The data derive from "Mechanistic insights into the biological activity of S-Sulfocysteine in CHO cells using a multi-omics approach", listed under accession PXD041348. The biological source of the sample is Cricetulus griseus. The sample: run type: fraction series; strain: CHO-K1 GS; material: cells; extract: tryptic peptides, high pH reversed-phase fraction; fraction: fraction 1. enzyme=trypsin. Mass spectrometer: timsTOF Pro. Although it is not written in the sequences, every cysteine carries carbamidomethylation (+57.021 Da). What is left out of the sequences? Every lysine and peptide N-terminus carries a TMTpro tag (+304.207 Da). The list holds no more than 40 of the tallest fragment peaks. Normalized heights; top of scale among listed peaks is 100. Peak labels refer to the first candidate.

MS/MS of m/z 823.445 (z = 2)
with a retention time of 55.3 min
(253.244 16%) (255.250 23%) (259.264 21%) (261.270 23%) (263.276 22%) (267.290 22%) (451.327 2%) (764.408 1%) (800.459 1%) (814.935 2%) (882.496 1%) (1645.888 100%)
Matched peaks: 451.327: y1, 764.408: b5, 814.935: p-NH3 2+, 882.496: y5, 1645.888: p
Plausible peptides:
1. GSSIDSSEQK	toss-up, 60%
Precursor neutral mass: 1644.875 Da